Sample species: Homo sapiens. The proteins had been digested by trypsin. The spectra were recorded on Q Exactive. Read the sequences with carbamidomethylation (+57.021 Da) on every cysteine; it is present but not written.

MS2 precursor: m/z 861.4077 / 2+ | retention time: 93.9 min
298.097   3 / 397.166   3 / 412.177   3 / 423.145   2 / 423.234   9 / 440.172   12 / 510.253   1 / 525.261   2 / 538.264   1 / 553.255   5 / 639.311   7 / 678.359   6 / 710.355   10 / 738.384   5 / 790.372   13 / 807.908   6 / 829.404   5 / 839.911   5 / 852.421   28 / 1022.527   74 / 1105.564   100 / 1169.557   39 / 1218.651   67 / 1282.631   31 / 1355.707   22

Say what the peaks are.
423.234 -> y3; 538.264 -> y4; 639.311 -> y5; 738.384 -> y6; 852.421 -> y7; 1022.527 -> y9; 1169.557 -> y10; 1282.631 -> y11; 710.355 -> y12++; 790.372 -> y13++; 440.172 -> b3; 553.255 -> b4; 1105.564 -> y10-CH4SO; 1218.651 -> y11-CH4SO; 1355.707 -> y12-CH4SO; 678.359 -> y12-CH4SO++; 412.177 -> a3; 525.261 -> a4; 829.404 -> p-CH4SO++; 298.097 -> int CH

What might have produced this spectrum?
{"[Carbamyl]-VCHLM[Oxidation]GINVTDFTR": 0.85}